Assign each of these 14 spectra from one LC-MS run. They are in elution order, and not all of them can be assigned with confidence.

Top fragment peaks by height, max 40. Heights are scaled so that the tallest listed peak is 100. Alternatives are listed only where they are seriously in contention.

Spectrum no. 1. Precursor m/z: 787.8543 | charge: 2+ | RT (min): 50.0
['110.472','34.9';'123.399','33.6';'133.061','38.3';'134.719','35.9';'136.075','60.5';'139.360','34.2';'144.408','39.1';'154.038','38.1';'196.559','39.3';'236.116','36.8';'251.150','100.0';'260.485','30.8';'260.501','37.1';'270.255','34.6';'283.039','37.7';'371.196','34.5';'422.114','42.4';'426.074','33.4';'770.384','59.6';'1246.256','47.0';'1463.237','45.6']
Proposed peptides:
- LHNEYLQMNQNGN [90%]
Explained peaks:
['110.472','34.9' ?;'123.399','33.6' ?;'133.061','38.3' y1;'134.719','35.9' ?;'136.075','60.5' imm Y;'139.360','34.2' ?;'144.408','39.1' ?;'154.038','38.1' ?;'196.559','39.3' ?;'236.116','36.8' ?;'251.150','100.0' b2;'260.485','30.8' ?;'260.501','37.1' ?;'270.255','34.6' ?;'283.039','37.7' ?;'371.196','34.5' ?;'422.114','42.4' ?;'426.074','33.4' ?;'770.384','59.6' b6;'1246.256','47.0' ?;'1463.237','45.6' ?]

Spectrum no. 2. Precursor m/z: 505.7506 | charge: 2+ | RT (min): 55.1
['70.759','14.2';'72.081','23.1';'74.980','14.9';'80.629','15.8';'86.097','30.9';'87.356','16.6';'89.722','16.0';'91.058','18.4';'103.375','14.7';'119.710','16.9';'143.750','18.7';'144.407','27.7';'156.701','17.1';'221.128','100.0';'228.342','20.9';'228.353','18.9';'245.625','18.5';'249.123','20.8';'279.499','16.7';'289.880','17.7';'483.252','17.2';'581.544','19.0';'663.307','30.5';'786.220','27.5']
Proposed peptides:
- TFVWNSEK [90%]
Explained peaks:
['70.759','14.2' ?;'72.081','23.1' imm V;'74.980','14.9' ?;'80.629','15.8' ?;'86.097','30.9' ?;'87.356','16.6' ?;'89.722','16.0' ?;'91.058','18.4' ?;'103.375','14.7' ?;'119.710','16.9' ?;'143.750','18.7' ?;'144.407','27.7' ?;'156.701','17.1' ?;'221.128','100.0' a2;'228.342','20.9' ?;'228.353','18.9' ?;'245.625','18.5' ?;'249.123','20.8' b2;'279.499','16.7' ?;'289.880','17.7' ?;'483.252','17.2' ?;'581.544','19.0' ?;'663.307','30.5' y5;'786.220','27.5' ?]

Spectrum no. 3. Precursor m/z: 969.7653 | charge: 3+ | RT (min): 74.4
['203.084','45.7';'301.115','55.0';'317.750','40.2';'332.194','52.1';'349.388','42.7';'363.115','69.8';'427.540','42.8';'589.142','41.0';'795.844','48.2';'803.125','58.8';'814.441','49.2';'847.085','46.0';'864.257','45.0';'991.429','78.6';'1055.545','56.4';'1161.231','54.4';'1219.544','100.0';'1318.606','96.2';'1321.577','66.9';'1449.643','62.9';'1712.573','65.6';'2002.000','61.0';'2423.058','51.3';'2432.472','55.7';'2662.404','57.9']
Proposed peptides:
- MAC[Carbamidomethyl]VDASTKDELHMVEVEGQDTEGQK [90%]
Explained peaks:
['203.084','45.7' b2;'301.115','55.0' int(GQD);'317.750','40.2' ?;'332.194','52.1' y3;'349.388','42.7' ?;'363.115','69.8' b3;'427.540','42.8' ?;'589.142','41.0' ?;'795.844','48.2' ?;'803.125','58.8' ?;'814.441','49.2' ?;'847.085','46.0' ?;'864.257','45.0' ?;'991.429','78.6' y9;'1055.545','56.4' ?;'1161.231','54.4' ?;'1219.544','100.0' y11;'1318.606','96.2' y12;'1321.577','66.9' b12;'1449.643','62.9' y13;'1712.573','65.6' ?;'2002.000','61.0' ?;'2423.058','51.3' ?;'2432.472','55.7' ?;'2662.404','57.9' ?]

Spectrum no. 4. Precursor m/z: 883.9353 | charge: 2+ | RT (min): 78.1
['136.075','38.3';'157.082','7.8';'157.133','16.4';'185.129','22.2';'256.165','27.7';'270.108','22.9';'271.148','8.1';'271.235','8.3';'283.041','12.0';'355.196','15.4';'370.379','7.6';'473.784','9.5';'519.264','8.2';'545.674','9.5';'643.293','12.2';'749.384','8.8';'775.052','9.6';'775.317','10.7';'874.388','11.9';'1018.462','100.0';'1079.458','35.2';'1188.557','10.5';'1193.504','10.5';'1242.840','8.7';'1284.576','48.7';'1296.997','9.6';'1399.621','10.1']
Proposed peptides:
- AIAINPQNAVYYC[Carbamidomethyl]NR [90%]
Explained peaks:
['136.075','38.3' imm Y;'157.082','7.8' ?;'157.133','16.4' a2;'185.129','22.2' b2;'256.165','27.7' b3;'270.108','22.9' ?;'271.148','8.1' ?;'271.235','8.3' ?;'283.041','12.0' ?;'355.196','15.4' ?;'370.379','7.6' ?;'473.784','9.5' ?;'519.264','8.2' ?;'545.674','9.5' ?;'643.293','12.2' ?;'749.384','8.8' ?;'775.052','9.6' ?;'775.317','10.7' y5;'874.388','11.9' y6;'1018.462','100.0' ?;'1079.458','35.2' ?;'1188.557','10.5' ?;'1193.504','10.5' ?;'1242.840','8.7' ?;'1284.576','48.7' y10;'1296.997','9.6' ?;'1399.621','10.1' ?]

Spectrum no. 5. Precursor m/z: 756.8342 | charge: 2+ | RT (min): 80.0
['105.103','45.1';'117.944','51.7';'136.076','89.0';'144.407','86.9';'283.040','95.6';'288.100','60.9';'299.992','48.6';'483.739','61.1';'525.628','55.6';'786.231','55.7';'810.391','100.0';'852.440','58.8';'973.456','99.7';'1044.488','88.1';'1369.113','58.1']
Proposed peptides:
- MSSYAYFVQTC[Carbamidomethyl]R [90%]
Explained peaks:
['105.103','45.1' ?;'117.944','51.7' ?;'136.076','89.0' imm Y;'144.407','86.9' ?;'283.040','95.6' ?;'288.100','60.9' b3-H2O;'299.992','48.6' ?;'483.739','61.1' ?;'525.628','55.6' ?;'786.231','55.7' ?;'810.391','100.0' y6;'852.440','58.8' ?;'973.456','99.7' y7;'1044.488','88.1' y8;'1369.113','58.1' ?]

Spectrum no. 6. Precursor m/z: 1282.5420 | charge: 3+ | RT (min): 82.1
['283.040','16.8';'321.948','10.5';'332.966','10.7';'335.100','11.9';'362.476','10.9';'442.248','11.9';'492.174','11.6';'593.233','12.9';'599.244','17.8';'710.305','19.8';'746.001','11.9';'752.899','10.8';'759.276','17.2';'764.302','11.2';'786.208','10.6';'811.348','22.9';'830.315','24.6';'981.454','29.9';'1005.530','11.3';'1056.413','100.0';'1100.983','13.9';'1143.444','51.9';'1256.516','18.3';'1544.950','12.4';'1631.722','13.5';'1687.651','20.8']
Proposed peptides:
- AGQGHC[Carbamidomethyl]VTGLGFSGGSSAGQGGEVDDNSLSPEAC[Carbamidomethyl]YEC[Carbamidomethyl]K [90%]
Explained peaks:
['283.040','16.8' ?;'321.948','10.5' ?;'332.966','10.7' ?;'335.100','11.9' ?;'362.476','10.9' ?;'442.248','11.9' ?;'492.174','11.6' ?;'593.233','12.9' ?;'599.244','17.8' y4;'710.305','19.8' b7;'746.001','11.9' ?;'752.899','10.8' ?;'759.276','17.2' y5;'764.302','11.2' ?;'786.208','10.6' ?;'811.348','22.9' b8;'830.315','24.6' y6;'981.454','29.9' b10;'1005.530','11.3' ?;'1056.413','100.0' y8;'1100.983','13.9' ?;'1143.444','51.9' y9;'1256.516','18.3' y10;'1544.950','12.4' ?;'1631.722','13.5' b18;'1687.651','20.8' y14]

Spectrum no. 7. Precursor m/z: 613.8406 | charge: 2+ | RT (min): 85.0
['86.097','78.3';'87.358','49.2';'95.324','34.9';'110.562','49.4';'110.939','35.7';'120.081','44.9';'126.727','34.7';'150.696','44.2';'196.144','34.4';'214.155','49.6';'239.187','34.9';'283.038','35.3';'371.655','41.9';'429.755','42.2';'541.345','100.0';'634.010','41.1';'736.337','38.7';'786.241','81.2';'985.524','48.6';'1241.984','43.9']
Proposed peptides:
- LQVISTSDHVK [60%]
Explained peaks:
['86.097','78.3' imm L/I;'87.358','49.2' ?;'95.324','34.9' ?;'110.562','49.4' ?;'110.939','35.7' ?;'120.081','44.9' ?;'126.727','34.7' ?;'150.696','44.2' ?;'196.144','34.4' ?;'214.155','49.6' a2;'239.187','34.9' ?;'283.038','35.3' ?;'371.655','41.9' ?;'429.755','42.2' ?;'541.345','100.0' b5;'634.010','41.1' ?;'736.337','38.7' ?;'786.241','81.2' ?;'985.524','48.6' y9;'1241.984','43.9' ?]

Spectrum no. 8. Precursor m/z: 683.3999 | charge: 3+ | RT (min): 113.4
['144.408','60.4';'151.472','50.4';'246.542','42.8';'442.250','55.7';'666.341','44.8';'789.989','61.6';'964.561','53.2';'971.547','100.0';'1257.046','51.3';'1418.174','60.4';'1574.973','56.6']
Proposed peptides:
- LRDPLQLQLPVQQLTASK [60%]
Explained peaks:
['144.408','60.4' ?;'151.472','50.4' ?;'246.542','42.8' ?;'442.250','55.7' ?;'666.341','44.8' ?;'789.989','61.6' ?;'964.561','53.2' b8;'971.547','100.0' y9;'1257.046','51.3' ?;'1418.174','60.4' ?;'1574.973','56.6' ?]

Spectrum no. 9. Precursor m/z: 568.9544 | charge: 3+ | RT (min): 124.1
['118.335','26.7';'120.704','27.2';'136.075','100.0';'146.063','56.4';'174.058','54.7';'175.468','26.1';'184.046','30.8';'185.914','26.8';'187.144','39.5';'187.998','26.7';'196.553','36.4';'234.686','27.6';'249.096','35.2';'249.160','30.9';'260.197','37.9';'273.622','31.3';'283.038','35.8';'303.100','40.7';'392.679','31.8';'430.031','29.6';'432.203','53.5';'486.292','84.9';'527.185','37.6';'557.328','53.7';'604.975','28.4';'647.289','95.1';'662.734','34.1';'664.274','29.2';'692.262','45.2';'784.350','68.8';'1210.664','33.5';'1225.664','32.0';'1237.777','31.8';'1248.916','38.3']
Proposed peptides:
- EHYDFLETLAPELK [90%]
Explained peaks:
['118.335','26.7' ?;'120.704','27.2' ?;'136.075','100.0' imm Y;'146.063','56.4' ?;'174.058','54.7' ?;'175.468','26.1' ?;'184.046','30.8' ?;'185.914','26.8' ?;'187.144','39.5' ?;'187.998','26.7' ?;'196.553','36.4' ?;'234.686','27.6' ?;'249.096','35.2' b2-H2O;'249.160','30.9' ?;'260.197','37.9' y2;'273.622','31.3' ?;'283.038','35.8' ?;'303.100','40.7' ?;'392.679','31.8' ?;'430.031','29.6' ?;'432.203','53.5' ?;'486.292','84.9' y4;'527.185','37.6' b4-H2O;'557.328','53.7' y5;'604.975','28.4' ?;'647.289','95.1' ?;'662.734','34.1' ?;'664.274','29.2' a5;'692.262','45.2' b5;'784.350','68.8' ?;'1210.664','33.5' ?;'1225.664','32.0' ?;'1237.777','31.8' ?;'1248.916','38.3' ?]

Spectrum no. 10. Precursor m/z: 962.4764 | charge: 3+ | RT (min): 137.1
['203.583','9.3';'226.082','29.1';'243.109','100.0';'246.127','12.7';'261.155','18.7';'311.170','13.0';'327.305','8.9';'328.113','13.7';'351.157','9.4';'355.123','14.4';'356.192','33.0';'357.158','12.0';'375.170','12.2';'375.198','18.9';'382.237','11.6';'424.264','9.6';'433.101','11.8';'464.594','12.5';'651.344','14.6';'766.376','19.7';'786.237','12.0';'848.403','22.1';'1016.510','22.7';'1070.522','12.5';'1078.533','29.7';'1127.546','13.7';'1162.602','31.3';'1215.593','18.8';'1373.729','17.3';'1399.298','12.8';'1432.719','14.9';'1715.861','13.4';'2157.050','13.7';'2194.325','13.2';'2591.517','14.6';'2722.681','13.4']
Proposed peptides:
- NQLTC[Carbamidomethyl]LPDDLGNLSSLQHLDLYNNK [90%]
Explained peaks:
['203.583','9.3' ?;'226.082','29.1' b2-NH3;'243.109','100.0' b2;'246.127','12.7' ?;'261.155','18.7' y2;'311.170','13.0' ?;'327.305','8.9' ?;'328.113','13.7' int(PDD);'351.157','9.4' ?;'355.123','14.4' ?;'356.192','33.0' b3;'357.158','12.0' int(LTC[Carbamidomethyl]-H2O);'375.170','12.2' int(LTC[Carbamidomethyl]);'375.198','18.9' y3;'382.237','11.6' ?;'424.264','9.6' ?;'433.101','11.8' ?;'464.594','12.5' ?;'651.344','14.6' y5;'766.376','19.7' y6;'786.237','12.0' ?;'848.403','22.1' ?;'1016.510','22.7' y8;'1070.522','12.5' ?;'1078.533','29.7' y19²⁺;'1127.546','13.7' y9-NH3;'1162.602','31.3' ?;'1215.593','18.8' ?;'1373.729','17.3' ?;'1399.298','12.8' ?;'1432.719','14.9' ?;'1715.861','13.4' y15;'2157.050','13.7' ?;'2194.325','13.2' ?;'2591.517','14.6' ?;'2722.681','13.4' ?]

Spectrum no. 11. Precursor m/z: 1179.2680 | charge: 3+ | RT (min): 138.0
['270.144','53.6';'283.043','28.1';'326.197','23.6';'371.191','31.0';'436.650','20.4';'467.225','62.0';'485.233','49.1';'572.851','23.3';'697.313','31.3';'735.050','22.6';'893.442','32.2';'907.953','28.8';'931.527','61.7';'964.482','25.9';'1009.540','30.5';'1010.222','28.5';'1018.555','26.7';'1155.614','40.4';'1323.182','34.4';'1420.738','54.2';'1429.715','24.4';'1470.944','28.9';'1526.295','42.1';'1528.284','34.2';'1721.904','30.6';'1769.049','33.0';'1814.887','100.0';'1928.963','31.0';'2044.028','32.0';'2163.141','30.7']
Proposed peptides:
- TPATNPDPVSSLSLLDLPTSSESAHSPSTC[Carbamidomethyl]LLLK [90%]
Explained peaks:
['270.144','53.6' b3;'283.043','28.1' ?;'326.197','23.6' ?;'371.191','31.0' b4;'436.650','20.4' ?;'467.225','62.0' b5-H2O;'485.233','49.1' b5;'572.851','23.3' ?;'697.313','31.3' b7;'735.050','22.6' ?;'893.442','32.2' b9;'907.953','28.8' y17²⁺;'931.527','61.7' y8;'964.482','25.9' y18²⁺;'1009.540','30.5' ?;'1010.222','28.5' ?;'1018.555','26.7' y9;'1155.614','40.4' y10;'1323.182','34.4' ?;'1420.738','54.2' ?;'1429.715','24.4' ?;'1470.944','28.9' ?;'1526.295','42.1' y29²⁺;'1528.284','34.2' ?;'1721.904','30.6' b17;'1769.049','33.0' ?;'1814.887','100.0' y17;'1928.963','31.0' ?;'2044.028','32.0' ?;'2163.141','30.7' ?]

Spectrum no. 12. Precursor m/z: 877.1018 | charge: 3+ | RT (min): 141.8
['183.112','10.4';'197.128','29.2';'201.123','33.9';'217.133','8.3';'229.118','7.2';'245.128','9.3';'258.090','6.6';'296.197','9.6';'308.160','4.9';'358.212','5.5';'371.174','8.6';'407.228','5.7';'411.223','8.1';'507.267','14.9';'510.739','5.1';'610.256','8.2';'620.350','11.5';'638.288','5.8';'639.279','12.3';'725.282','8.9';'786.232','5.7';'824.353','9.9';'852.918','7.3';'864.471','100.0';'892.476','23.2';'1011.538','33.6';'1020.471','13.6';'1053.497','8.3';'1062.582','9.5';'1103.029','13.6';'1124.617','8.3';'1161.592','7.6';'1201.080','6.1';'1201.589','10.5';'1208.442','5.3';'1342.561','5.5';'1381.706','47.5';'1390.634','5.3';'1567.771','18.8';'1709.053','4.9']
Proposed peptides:
- EVPVVDGGTAHGEPC[Carbamidomethyl]IFPFLFQGR [90%]
Explained peaks:
['183.112','10.4' ?;'197.128','29.2' int(VP);'201.123','33.9' a2;'217.133','8.3' int(FP-CO);'229.118','7.2' b2;'245.128','9.3' int(FP);'258.090','6.6' int(PC[Carbamidomethyl]);'296.197','9.6' int(VPV);'308.160','4.9' b3-H2O;'358.212','5.5' int(IFP);'371.174','8.6' int(PC[Carbamidomethyl]I);'407.228','5.7' b4-H2O;'411.223','8.1' int(PVVD);'507.267','14.9' y4;'510.739','5.1' ?;'610.256','8.2' ?;'620.350','11.5' y5;'638.288','5.8' ?;'639.279','12.3' ?;'725.282','8.9' ?;'786.232','5.7' ?;'824.353','9.9' ?;'852.918','7.3' y14²⁺;'864.471','100.0' y7;'892.476','23.2' ?;'1011.538','33.6' y8;'1020.471','13.6' ?;'1053.497','8.3' y19²⁺;'1062.582','9.5' ?;'1103.029','13.6' y20²⁺;'1124.617','8.3' y9;'1161.592','7.6' ?;'1201.080','6.1' y22²⁺;'1201.589','10.5' y22²⁺ M+1;'1208.442','5.3' ?;'1342.561','5.5' ?;'1381.706','47.5' y11;'1390.634','5.3' ?;'1567.771','18.8' y13;'1709.053','4.9' ?]

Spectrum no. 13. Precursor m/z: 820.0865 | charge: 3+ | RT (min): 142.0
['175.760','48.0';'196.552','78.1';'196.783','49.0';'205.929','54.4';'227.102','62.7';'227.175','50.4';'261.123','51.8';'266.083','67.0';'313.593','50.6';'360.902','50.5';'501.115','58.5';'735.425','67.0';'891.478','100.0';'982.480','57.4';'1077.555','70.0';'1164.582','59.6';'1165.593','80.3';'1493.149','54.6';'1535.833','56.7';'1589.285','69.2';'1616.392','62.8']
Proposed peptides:
- LLNDSNPEVLAQSWDTINSITK [60%]
Explained peaks:
['175.760','48.0' ?;'196.552','78.1' ?;'196.783','49.0' ?;'205.929','54.4' ?;'227.102','62.7' ?;'227.175','50.4' b2;'261.123','51.8' ?;'266.083','67.0' ?;'313.593','50.6' ?;'360.902','50.5' ?;'501.115','58.5' ?;'735.425','67.0' ?;'891.478','100.0' y8;'982.480','57.4' b9;'1077.555','70.0' y9;'1164.582','59.6' y10;'1165.593','80.3' y10 M+1;'1493.149','54.6' ?;'1535.833','56.7' ?;'1589.285','69.2' ?;'1616.392','62.8' ?]

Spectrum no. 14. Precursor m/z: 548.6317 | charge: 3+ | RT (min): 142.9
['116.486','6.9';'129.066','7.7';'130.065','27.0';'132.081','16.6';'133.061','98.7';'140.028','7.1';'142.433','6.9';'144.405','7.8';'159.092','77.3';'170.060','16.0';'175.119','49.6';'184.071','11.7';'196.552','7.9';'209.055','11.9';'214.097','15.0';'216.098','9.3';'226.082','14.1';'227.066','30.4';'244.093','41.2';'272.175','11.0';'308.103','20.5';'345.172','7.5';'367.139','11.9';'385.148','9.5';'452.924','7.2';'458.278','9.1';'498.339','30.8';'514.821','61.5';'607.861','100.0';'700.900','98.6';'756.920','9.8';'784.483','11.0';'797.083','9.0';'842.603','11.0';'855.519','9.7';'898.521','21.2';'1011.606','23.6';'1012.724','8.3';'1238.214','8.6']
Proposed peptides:
- DQWWLNFRPLLR [99%]
Explained peaks:
['116.486','6.9' ?;'129.066','7.7' ?;'130.065','27.0' ?;'132.081','16.6' ?;'133.061','98.7' ?;'140.028','7.1' ?;'142.433','6.9' ?;'144.405','7.8' ?;'159.092','77.3' imm W;'170.060','16.0' ?;'175.119','49.6' y1;'184.071','11.7' ?;'196.552','7.9' ?;'209.055','11.9' ?;'214.097','15.0' ?;'216.098','9.3' a2;'226.082','14.1' b2-H2O;'227.066','30.4' b2-NH3;'244.093','41.2' b2;'272.175','11.0' ?;'308.103','20.5' ?;'345.172','7.5' ?;'367.139','11.9' ?;'385.148','9.5' ?;'452.924','7.2' ?;'458.278','9.1' y7²⁺;'498.339','30.8' y4;'514.821','61.5' y8²⁺;'607.861','100.0' y9²⁺;'700.900','98.6' y10²⁺;'756.920','9.8' ?;'784.483','11.0' y6-NH3;'797.083','9.0' ?;'842.603','11.0' ?;'855.519','9.7' ?;'898.521','21.2' y7-NH3;'1011.606','23.6' y8-NH3;'1012.724','8.3' ?;'1238.214','8.6' ?]

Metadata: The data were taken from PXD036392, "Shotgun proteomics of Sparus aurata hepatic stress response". The analysed material came from Sparus aurata. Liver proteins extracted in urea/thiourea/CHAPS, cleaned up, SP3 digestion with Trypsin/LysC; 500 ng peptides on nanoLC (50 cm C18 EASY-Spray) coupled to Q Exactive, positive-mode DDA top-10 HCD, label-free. The sample: material: liver; trial: net handling; time: 45 days. Proteins were digested with trypsin. Note that the instrument was Q Exactive.